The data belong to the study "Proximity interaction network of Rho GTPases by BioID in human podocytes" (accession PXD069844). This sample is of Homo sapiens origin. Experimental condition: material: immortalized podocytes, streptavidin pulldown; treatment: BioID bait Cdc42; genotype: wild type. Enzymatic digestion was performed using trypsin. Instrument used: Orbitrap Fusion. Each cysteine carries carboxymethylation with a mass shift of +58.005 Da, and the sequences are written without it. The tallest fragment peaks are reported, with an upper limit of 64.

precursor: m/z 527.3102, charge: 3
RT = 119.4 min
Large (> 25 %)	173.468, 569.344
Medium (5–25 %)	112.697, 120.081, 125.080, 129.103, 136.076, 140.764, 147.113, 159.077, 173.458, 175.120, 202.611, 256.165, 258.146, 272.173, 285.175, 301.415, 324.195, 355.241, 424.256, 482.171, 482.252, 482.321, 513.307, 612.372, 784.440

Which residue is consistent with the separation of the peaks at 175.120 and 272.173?
Difference 97.053, in line with proline (P) (residue mass 97.053).

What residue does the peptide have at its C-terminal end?
Arginine (R).

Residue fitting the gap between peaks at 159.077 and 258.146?
The spacing of 99.069 matches valine (V), whose residue mass is 99.068.

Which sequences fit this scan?
* TGVLAAVLASQPSIPR	secure, 99%

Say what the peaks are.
[(569.34, "y(5)"), (784.44, "y(7)"), (272.17, "y(2)"), (285.18, "y(5)++"), (513.31, "b(6)"), (612.37, "b(7)"), (258.15, "b(3)"), (424.26, "b(5)-H2O"), (256.17, "int(LAA)"), (175.12, "y(1)"), (159.08, "b(2)")]

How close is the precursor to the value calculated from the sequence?
From the calculated m/z, 527.3104, an error of -0.4 ppm follows.

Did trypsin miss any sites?
No missed cleavages.

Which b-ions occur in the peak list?
b2, b3, b6 and b7.

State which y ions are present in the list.
y1, y2, y5 and y7.